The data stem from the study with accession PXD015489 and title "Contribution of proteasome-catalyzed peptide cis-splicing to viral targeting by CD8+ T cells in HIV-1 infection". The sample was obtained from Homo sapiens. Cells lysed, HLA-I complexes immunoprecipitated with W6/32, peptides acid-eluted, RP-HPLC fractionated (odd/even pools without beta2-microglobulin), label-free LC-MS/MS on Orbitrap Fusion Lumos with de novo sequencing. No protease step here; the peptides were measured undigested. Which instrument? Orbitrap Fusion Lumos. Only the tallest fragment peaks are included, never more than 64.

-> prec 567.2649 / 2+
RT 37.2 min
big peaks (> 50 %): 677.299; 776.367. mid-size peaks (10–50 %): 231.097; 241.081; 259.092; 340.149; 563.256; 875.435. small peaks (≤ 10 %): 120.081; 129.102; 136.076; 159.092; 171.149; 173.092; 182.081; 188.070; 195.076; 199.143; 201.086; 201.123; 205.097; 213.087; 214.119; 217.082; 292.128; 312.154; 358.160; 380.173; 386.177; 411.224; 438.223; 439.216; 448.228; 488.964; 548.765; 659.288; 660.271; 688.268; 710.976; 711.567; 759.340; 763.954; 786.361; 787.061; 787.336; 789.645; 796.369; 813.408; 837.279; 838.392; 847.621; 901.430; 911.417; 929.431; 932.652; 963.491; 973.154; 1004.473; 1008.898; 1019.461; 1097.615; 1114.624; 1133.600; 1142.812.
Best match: EEVVNDRSW (99%)
PTMs: none; Molecular formula: C48H72N14O18; Error: +0.3 ppm; Protein's organism: Homo sapiens
Fragment matches:
- imm(W), 159.09
- int. VV-CO, 171.15
- int. VV, 199.14
- y1, 205.10
- int. VN, 214.12
- a2, 231.10
- b2-H2O, 241.08
- b2, 259.09
- y2, 292.13
- b3-H2O, 340.15
- b3, 358.16
- y6-NH3^2, 380.17
- int. NDR, 386.18
- y7^2, 438.22
- b4-H2O, 439.22
- y3, 448.23
- y4, 563.26
- y5-H2O, 659.29
- y5-NH3, 660.27
- y5, 677.30
- y6-NH3, 759.34
- y6, 776.37
- y7, 875.44
- a8, 901.43
- b8-H2O, 911.42
- b8, 929.43
- y8, 1004.47